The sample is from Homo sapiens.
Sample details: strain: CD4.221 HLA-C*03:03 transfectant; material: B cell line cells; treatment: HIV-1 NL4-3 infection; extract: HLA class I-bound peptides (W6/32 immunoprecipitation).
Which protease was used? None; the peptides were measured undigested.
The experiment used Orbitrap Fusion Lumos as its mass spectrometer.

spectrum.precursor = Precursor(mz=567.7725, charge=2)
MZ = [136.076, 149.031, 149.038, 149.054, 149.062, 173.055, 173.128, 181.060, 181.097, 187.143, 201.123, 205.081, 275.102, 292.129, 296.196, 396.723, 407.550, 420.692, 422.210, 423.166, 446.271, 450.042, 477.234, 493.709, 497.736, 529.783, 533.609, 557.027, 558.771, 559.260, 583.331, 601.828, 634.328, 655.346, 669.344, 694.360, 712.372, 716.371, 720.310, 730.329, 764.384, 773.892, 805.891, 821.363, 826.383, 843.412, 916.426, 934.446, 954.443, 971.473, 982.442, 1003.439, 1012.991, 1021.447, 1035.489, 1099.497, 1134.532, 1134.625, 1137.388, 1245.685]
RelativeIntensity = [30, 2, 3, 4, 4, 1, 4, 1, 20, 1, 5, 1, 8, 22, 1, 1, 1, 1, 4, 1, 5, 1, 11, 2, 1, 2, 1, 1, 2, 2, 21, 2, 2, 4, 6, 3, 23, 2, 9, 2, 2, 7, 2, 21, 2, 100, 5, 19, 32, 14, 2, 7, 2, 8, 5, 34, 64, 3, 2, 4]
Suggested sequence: YQMEHRASL (0.99)
Calculated monoisotopic mass: 1133.5288 Da
Share of listed intensity explained: 64%
Bond coverage: 6 of 8
Species: Homo sapiens
Assigned peaks: 136.08 imm Y; 201.12 y2-18; 275.10 b2-17; 292.13 b2; 422.21 y7^2; 423.17 b3; 446.27 y4; 477.23 y8-18^2; 493.71 b8-17^2; 558.77 precursor-18^2; 559.26 precursor-17^2; 583.33 y5; 694.36 y6-18; 712.37 y6; 826.38 y7-17; 843.41 y7; 954.44 y8-17; 971.47 y8; 1003.44 b8; 1134.53 precursor